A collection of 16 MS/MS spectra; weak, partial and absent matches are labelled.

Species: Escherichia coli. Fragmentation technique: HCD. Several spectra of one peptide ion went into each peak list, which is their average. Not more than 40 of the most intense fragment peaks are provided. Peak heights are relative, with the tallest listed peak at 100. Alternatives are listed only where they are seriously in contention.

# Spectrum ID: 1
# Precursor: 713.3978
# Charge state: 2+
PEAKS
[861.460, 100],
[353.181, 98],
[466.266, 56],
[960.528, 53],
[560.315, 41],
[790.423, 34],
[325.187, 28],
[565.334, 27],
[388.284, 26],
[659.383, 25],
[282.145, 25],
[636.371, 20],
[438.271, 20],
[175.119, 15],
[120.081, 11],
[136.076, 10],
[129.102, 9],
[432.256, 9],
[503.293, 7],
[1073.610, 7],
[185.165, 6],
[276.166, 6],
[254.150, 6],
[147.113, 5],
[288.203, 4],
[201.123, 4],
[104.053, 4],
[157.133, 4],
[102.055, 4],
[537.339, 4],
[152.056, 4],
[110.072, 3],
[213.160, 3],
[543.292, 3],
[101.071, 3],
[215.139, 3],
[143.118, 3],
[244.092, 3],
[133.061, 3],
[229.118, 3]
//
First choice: Q(-17.03)GLALVAMVGAGVTR, firm
Elemental formula: C62H108N18O18S
Bonds covered: 11 of 14
Organism: Escherichia coli
Fragment assignments: 175.12 y1 +R | 276.17 y2 +T | 432.26 y4 +GV | 503.29 y5 +A | 560.32 y6 +G | 659.38 y7 +V | 790.42 y8 +M | 861.46 y9 +A | 960.53 y10 +V | 1073.61 y11 +L | 282.15 b3 +Q(-17.03)GL | 353.18 b4 +A | 466.27 b5 +L | 565.33 b6 +V | 636.37 b7 +A | 543.29 y6-NH3 | 254.15 a3 | 325.19 a4 | 438.27 a5 | 537.34 a6 | 185.17 LV-CO internal | 201.12 VT internal | 213.16 LV internal | 104.05 immonium M

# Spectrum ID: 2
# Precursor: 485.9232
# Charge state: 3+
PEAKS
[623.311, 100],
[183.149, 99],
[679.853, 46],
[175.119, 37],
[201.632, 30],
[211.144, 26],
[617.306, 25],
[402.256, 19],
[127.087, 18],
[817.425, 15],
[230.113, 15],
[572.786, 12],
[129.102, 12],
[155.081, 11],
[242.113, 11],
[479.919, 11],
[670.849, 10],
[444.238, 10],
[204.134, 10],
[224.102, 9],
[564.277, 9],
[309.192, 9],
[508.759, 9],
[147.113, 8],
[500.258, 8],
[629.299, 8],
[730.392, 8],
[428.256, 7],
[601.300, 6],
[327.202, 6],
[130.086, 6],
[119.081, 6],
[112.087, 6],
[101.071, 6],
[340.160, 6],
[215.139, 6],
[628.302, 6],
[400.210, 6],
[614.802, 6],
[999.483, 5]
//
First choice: PLTQEQLEDARR, firm
Elemental formula: C60H102N20O22
Bonds covered: 7 of 11
Fragment assignments: 175.12 y1 +R | 402.26 y3 +AR | 201.63 y3++ | 444.24 y7++ | 508.76 y8++ +E | 572.79 y9++ +Q | 623.31 y10++ +T | 679.85 y11++ +L | 211.14 b2 +PL | 500.26 y4-NH3 | 629.30 y5-NH3 | 999.48 y8-NH3 | 564.28 y9-NH3++ | 614.80 y10-NH3++ | 670.85 y11-H2O++ | 183.15 a2 | 479.92 precursor-H2O+++ | 215.14 LT internal | 230.11 TQ internal | 101.07 immonium Q | 112.09 immonium R-NH3

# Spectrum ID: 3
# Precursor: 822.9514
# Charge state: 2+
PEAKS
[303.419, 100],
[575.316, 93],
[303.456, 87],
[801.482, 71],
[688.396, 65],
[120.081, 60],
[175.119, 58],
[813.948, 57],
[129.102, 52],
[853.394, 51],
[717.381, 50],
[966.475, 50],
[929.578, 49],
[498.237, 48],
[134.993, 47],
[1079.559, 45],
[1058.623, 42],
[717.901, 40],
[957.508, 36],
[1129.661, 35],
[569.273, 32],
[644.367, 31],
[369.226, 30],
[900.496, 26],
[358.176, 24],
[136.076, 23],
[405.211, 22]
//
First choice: Q(-17.03)VFGTAEKLIGLTER, firm
Elemental formula: C74H121N19O23
Bonds covered: 10 of 14
Fragment assignments: 175.12 y1 +R | 405.21 y3 +TE | 575.32 y5 +GL | 688.40 y6 +I | 801.48 y7 +L | 929.58 y8 +K | 1058.62 y9 +E | 1129.66 y10 +A | 644.37 y12++ +GT | 717.90 y13++ +F | 358.18 b3 +Q(-17.03)VF | 957.51 b9 | 498.24 b5-H2O | 569.27 b6-H2O | 813.95 precursor-H2O++ | 120.08 immonium F

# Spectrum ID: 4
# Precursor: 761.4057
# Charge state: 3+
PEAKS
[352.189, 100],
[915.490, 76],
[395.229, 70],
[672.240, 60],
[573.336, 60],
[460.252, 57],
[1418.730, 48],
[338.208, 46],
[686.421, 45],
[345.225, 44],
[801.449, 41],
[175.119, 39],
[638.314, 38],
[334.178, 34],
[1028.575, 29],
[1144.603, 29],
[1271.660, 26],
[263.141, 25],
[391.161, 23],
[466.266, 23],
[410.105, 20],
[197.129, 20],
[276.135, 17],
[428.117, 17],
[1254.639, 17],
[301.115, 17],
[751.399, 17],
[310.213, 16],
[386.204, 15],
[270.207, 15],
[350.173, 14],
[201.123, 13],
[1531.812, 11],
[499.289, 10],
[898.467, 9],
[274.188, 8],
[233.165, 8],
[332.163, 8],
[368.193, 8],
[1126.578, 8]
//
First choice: Q(-17.03)IIGADGLIFQDLNDLIDAVR, firm
Elemental formula: C102H164N26O33
Bonds covered: 16 of 20
Organism: Escherichia coli
Fragment assignments: 175.12 y1 +R | 274.19 y2 +V | 345.23 y3 +A | 460.25 y4 +D | 573.34 y5 +I | 686.42 y6 +L | 801.45 y7 +D | 915.49 y8 +N | 1028.58 y9 +L | 1271.66 y11 +QD | 1418.73 y12 +F | 1531.81 y13 +I | 338.21 b3 +Q(-17.03)II | 395.23 b4 +G | 466.27 b5 +A | 638.31 b7 +DG | 751.40 b8 +L | 1254.64 b12 | 898.47 y8-NH3 | 1126.58 y10-NH3 | 197.13 a2 | 310.21 a3 | 276.14 FQ internal | 301.12 GADG internal | 391.16 FQD internal

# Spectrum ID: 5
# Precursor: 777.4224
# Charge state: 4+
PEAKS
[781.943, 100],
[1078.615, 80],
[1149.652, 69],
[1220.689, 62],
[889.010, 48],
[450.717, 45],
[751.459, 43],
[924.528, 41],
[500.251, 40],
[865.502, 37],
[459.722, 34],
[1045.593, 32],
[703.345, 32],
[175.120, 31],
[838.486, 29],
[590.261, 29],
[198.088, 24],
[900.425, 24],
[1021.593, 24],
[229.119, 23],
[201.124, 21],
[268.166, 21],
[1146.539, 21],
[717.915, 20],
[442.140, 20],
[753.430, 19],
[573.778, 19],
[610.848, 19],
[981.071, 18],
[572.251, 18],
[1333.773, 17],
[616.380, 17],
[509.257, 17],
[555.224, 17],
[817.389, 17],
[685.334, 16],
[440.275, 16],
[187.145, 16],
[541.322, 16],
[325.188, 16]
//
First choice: QC(+57.02)STLINTVELATLGATLAAGGVNPLTHKR, firm
Elemental formula: C133H228N40O43S
Bonds covered: 21 of 29
Fragment assignments: 175.12 y1 +R | 440.28 y3 +HK | 541.32 y4 +T | 751.46 y6 +PL | 865.50 y7 +N | 1021.59 y9 +GV | 1078.62 y10 +G | 1149.65 y11 +A | 1220.69 y12 +A | 610.85 y12++ | 1333.77 y13 +L | 717.92 y14++ +T | 753.43 y15++ +A | 781.94 y16++ +G | 838.49 y17++ +L | 889.01 y18++ +T | 924.53 y19++ +A | 981.07 y20++ +L | 1045.59 y21++ +E | 590.26 b5 | 703.35 b6 +I | 817.39 b7 +N | 1146.54 b10 +TVE | 572.25 b5-H2O | 685.33 b6-H2O | 900.43 b8-H2O | 201.12 TV internal | 229.12 VE internal | 325.19 NPL internal

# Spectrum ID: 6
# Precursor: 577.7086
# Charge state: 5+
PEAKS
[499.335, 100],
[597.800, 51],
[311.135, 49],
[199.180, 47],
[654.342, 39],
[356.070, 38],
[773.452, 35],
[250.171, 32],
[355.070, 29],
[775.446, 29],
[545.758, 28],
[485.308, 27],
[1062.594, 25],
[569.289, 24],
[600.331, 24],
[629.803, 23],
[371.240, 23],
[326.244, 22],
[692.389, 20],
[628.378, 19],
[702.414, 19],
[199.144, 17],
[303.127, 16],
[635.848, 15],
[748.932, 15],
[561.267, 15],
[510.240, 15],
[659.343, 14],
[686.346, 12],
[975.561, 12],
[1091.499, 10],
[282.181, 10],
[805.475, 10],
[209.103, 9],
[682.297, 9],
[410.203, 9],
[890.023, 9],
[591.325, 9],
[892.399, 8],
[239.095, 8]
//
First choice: Q(-17.03)AQVVM(+15.99)HDQAPALIIAHSTVFEPVRK, good
Elemental formula: C129H206N36O37S
Bonds covered: 12 of 25
Organism: Escherichia coli
Fragment assignments: 499.34 y4 | 250.17 y4++ | 628.38 y5 +E | 775.45 y6 +F | 975.56 y8 +TV | 1062.59 y9 +S | 600.33 y10++ +H | 635.85 y11++ +A | 692.39 y12++ +I | 748.93 y13++ +I | 805.48 y14++ +L | 311.14 b3 +Q(-17.03)AQ | 410.20 b4 +V | 591.33 y10-H2O++ | 199.14 VV internal | 209.10 AH internal | 282.18 PAL internal

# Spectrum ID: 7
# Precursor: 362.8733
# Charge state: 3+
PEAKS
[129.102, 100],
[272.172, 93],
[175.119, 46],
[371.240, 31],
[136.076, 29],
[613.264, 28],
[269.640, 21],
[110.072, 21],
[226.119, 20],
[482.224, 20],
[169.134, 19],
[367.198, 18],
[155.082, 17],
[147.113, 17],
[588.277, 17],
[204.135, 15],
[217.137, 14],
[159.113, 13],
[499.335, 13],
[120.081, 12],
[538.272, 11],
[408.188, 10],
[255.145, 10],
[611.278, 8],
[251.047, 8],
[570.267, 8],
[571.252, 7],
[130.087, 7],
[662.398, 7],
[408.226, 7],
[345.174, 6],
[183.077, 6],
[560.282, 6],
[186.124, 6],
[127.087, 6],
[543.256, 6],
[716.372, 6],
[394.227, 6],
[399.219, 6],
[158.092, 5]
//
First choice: Q(-17.03)ANKYKVPR, firm
Elemental formula: C49H79N15O13
Bonds covered: 6 of 8
Organism: Escherichia coli
Fragment assignments: 175.12 y1 +R | 272.17 y2 +P | 371.24 y3 +V | 186.12 y3++ | 499.34 y4 +K | 662.40 y5 +Y | 183.08 b2 +Q(-17.03)A | 588.28 b5 +NKY | 716.37 b6 +K | 408.23 b7++ +V | 158.09 y1-NH3 | 255.15 y2-NH3 | 408.19 b4-NH3 | 570.27 b5-H2O | 571.25 b5-NH3 | 399.22 b7-H2O++ | 155.08 a2 | 560.28 a5 | 136.08 immonium Y

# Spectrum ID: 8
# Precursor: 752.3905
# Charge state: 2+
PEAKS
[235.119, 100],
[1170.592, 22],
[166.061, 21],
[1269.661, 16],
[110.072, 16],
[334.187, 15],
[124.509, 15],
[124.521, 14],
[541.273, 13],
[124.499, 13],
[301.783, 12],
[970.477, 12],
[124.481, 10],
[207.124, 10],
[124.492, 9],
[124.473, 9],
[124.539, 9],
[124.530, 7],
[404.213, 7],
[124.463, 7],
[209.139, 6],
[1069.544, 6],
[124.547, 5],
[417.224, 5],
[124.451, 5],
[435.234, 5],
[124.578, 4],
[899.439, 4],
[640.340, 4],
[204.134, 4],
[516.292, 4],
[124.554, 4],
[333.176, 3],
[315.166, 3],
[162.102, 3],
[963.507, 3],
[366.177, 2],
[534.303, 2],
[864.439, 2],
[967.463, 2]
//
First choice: PHVTVAC(+57.02)VVHAEGK, firm
Elemental formula: C65H106N20O19S
Bonds covered: 10 of 13
Organism: Escherichia coli
Fragment assignments: 204.13 y2 +GK | 333.18 y3 +E | 404.21 y4 +A | 541.27 y5 +H | 640.34 y6 +V | 899.44 y8 +C(+57.02)V | 970.48 y9 +A | 1069.54 y10 +V | 1170.59 y11 +T | 1269.66 y12 +V | 235.12 b2 +PH | 334.19 b3 +V | 435.23 b4 +T | 534.30 b5 +V | 864.44 b8 +AC(+57.02)V | 963.51 b9 +V | 315.17 y3-H2O | 417.22 b4-H2O | 516.29 b5-H2O | 207.12 a2 | 110.07 immonium H

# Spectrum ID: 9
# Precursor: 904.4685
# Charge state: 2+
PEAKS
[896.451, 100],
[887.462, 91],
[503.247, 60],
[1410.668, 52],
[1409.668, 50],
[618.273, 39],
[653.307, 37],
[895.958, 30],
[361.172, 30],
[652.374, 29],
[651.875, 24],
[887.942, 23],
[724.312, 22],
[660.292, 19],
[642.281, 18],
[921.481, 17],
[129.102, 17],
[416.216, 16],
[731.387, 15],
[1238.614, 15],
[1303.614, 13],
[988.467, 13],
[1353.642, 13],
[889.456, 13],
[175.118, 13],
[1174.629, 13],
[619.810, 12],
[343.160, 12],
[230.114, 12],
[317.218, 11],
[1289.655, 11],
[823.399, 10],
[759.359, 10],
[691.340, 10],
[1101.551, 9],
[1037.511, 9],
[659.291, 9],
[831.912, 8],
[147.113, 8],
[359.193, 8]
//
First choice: QTLIDHLNQKNSGPDK, good
Elemental formula: C76H126N24O27
Bonds covered: 5 of 15
Organism: Escherichia coli
Fragment assignments: 147.11 y1 +K | 359.19 y3 +PD | 416.22 y4 +G | 503.25 y5 +S | 230.11 b2 +QT | 129.10 y1-H2O | 691.34 b6-NH3 | 1174.63 b10-NH3 | 895.96 precursor-NH3++

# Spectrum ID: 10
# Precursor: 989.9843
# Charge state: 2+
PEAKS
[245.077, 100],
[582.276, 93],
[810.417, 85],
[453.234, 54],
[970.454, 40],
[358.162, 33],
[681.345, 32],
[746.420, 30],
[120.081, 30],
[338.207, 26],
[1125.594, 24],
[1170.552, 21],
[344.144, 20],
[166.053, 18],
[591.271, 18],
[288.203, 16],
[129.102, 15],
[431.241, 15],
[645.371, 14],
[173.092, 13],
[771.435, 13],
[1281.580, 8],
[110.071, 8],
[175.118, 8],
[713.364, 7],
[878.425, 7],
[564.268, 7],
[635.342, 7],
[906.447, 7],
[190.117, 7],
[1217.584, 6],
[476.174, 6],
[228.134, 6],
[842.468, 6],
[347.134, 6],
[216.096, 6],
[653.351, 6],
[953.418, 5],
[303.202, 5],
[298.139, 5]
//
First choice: Q(-17.03)LLDEVQSIC(+57.02)PPHVTIM(+15.99), firm
Elemental formula: C86H139N21O28S2
Bonds covered: 9 of 16
Organism: Escherichia coli
Fragment assignments: 166.05 y1 +M(+15.99) | 713.36 y6 | 810.42 y7 +P | 970.45 y8 +C(+57.02) | 1170.55 y10 +SI | 338.21 b3 +Q(-17.03)LL | 453.23 b4 +D | 582.28 b5 +E | 681.35 b6 +V | 746.42 y7-CH4SO | 906.45 y8-CH4SO | 564.27 b5-H2O | 878.43 b8-H2O | 653.35 a6 | 216.10 QS internal | 228.13 VQ internal | 245.08 DE internal | 344.14 DEV internal | 358.16 LDE internal | 431.24 PPHV internal | 645.37 PPHVTI internal | 110.07 immonium H

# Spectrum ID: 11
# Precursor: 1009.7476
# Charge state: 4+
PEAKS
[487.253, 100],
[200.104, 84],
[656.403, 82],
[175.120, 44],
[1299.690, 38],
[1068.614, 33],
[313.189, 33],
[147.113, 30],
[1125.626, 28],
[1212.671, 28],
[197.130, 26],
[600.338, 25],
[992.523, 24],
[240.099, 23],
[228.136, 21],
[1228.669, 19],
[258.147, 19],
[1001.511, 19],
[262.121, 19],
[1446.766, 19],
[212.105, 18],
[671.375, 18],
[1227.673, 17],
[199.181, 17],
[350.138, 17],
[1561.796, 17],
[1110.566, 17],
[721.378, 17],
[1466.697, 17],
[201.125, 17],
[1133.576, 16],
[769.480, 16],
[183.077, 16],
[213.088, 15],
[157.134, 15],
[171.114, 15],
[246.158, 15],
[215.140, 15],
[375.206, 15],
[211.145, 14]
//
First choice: QAVEGM(+15.99)KPFFGVQAGDLFIATTGYTGEAGYEIALPNEK, tentative
Fragment assignments: 147.11 y1 +K | 487.25 y4 +PNE | 600.34 y5 +L | 671.38 y6 +A | 200.10 b2 +QA | 258.15 y2-H2O | 183.08 b2-NH3 | 350.14 GYE internal

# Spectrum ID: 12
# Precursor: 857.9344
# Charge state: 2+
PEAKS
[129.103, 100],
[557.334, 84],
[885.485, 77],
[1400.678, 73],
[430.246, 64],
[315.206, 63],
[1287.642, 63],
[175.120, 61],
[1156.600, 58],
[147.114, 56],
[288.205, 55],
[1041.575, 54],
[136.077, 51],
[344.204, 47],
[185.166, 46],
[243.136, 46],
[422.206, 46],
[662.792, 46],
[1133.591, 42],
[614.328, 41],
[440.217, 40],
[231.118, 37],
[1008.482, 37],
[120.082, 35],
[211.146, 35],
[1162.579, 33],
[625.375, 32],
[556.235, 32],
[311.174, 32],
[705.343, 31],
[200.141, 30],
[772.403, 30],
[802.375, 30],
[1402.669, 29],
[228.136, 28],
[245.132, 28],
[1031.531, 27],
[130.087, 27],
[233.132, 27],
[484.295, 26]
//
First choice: Q(-17.03)GGITLMMDRLSNPAK, good
Elemental formula: C72H123N21O23S2
Bonds covered: 5 of 15
Organism: Escherichia coli
Fragment assignments: 147.11 y1 +K | 315.21 y3 +PA | 1031.53 y9 | 1162.58 y10 +M | 440.22 b5 | 1400.68 b13 | 129.10 y1-H2O | 130.09 y1-NH3 | 200.14 y2-H2O | 422.21 b5-H2O | 228.14 GGI internal

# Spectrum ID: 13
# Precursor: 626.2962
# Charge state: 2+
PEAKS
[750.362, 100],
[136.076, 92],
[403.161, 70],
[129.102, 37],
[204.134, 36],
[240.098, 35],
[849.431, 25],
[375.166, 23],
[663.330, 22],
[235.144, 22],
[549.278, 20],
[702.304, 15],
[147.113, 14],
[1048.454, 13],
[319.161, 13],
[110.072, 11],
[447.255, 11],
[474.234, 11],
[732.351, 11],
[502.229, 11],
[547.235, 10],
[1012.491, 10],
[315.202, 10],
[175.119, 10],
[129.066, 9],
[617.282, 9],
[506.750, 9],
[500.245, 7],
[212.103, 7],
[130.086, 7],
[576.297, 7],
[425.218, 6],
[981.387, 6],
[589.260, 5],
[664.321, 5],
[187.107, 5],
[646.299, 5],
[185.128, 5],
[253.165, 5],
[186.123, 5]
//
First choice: Q(-17.03)QYVSSEKDGK, firm
Elemental formula: C53H82N14O21
Bonds covered: 9 of 10
Organism: Escherichia coli
Fragment assignments: 147.11 y1 +K | 204.13 y2 +G | 319.16 y3 +D | 447.26 y4 +K | 576.30 y5 +E | 663.33 y6 +S | 750.36 y7 +S | 849.43 y8 +V | 425.22 y8++ | 1012.49 y9 +Y | 506.75 y9++ | 240.10 b2 +Q(-17.03)Q | 403.16 b3 +Y | 502.23 b4 +V | 589.26 b5 +S | 1048.45 b9 | 129.10 y1-H2O | 130.09 y1-NH3 | 186.12 y2-H2O | 187.11 y2-NH3 | 646.30 y6-NH3 | 732.35 y7-H2O | 212.10 a2 | 375.17 a3 | 474.23 a4 | 136.08 immonium Y

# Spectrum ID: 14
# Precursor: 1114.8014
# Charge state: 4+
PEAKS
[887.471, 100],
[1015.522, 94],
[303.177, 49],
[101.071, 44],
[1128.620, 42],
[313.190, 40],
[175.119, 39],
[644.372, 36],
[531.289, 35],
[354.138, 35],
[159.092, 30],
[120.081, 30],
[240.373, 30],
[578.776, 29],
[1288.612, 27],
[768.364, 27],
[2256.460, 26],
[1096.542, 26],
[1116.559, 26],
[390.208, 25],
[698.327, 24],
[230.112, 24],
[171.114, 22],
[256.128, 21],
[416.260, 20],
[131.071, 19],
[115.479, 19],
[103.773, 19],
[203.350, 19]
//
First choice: QQNIDATWQALSSMTQEQANTLVINADENILQGWLDLQR, tentative
Fragment assignments: 175.12 y1 +R | 303.18 y2 +Q | 416.26 y3 +L | 531.29 y4 +D | 644.37 y5 +L | 887.47 y7 +GW | 1015.52 y8 +Q | 1128.62 y9 +L | 354.14 b3-NH3 | 101.07 a1 | 230.11 TQ internal | 313.19 QAL internal | 159.09 immonium W

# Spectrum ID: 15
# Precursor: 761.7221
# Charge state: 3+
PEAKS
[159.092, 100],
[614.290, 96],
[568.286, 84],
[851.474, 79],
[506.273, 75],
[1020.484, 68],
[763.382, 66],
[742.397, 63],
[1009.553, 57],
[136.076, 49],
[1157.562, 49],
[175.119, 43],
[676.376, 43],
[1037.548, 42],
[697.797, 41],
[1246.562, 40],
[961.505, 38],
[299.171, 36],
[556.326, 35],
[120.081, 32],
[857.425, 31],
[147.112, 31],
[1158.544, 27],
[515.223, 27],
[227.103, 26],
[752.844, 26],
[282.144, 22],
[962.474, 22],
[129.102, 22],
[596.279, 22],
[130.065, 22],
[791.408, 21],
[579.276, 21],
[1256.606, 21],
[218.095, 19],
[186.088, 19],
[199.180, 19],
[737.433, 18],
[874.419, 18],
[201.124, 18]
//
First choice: QGLQASETVLVHYDWPGNIR, good
Elemental formula: C102H155N29O31
Bonds covered: 9 of 19
Fragment assignments: 175.12 y1 +R | 556.33 y5 | 742.40 y6 +W | 857.43 y7 +D | 1020.48 y8 +Y | 1157.56 y9 +H | 579.28 y9++ | 1256.61 y10 +V | 186.09 b2 +QG | 299.17 b3 +L | 282.14 b3-NH3 | 201.12 TV internal | 515.22 VHYD internal | 136.08 immonium Y | 159.09 immonium W

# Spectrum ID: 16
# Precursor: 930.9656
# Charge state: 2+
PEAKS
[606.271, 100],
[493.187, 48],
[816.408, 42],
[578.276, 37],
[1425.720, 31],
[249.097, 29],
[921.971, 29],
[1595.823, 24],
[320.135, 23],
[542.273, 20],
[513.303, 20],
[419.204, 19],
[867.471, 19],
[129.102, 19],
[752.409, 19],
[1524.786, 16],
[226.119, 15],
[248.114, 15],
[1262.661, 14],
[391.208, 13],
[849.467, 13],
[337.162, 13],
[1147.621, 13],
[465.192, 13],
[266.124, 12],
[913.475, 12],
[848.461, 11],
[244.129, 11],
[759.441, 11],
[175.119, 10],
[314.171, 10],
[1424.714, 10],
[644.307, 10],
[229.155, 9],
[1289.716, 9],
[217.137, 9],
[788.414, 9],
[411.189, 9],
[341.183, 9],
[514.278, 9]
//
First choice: QHAVYDN(+0.98)AIGFNIELR, tentative; or QHAVYDNAIGFN(+0.98)IELR, tentative
Organism: Escherichia coli
Fragment assignments, taking the likeliest candidate: 175.12 y1 +R | 848.46 y7 | 1147.62 y10 +N(+0.98)AI | 1262.66 y11 +D | 1425.72 y12 +Y | 1524.79 y13 +V | 1595.82 y14 +A | 266.12 b2 +QH | 337.16 b3 +A | 513.30 y4-NH3 | 248.11 b2-H2O | 249.10 b2-NH3 | 320.14 b3-NH3 | 419.20 b4-NH3 | 921.97 precursor-H2O++